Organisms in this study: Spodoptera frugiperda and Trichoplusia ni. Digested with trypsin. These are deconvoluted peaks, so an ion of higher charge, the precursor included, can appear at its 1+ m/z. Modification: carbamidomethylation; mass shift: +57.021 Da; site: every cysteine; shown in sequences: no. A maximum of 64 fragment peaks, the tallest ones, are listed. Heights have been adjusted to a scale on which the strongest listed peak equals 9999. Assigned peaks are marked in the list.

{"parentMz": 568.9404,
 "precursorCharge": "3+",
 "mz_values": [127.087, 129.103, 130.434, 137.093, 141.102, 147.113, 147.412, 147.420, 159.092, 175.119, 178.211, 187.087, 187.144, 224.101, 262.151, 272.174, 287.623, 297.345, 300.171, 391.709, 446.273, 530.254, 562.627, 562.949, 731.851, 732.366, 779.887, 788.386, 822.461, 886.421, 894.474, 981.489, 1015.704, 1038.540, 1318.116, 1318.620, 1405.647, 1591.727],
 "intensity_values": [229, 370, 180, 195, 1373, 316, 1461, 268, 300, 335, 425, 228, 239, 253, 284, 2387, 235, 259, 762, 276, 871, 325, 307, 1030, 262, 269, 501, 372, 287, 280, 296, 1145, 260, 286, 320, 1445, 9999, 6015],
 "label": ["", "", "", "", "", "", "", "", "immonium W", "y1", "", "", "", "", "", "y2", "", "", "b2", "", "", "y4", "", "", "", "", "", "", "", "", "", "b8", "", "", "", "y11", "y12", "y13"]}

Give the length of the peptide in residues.
A total of 14 residues.

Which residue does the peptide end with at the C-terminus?
Arginine (R)

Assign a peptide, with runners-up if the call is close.
LWSPRPEDGHEEPR (confidence 0.99)

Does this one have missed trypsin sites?
No.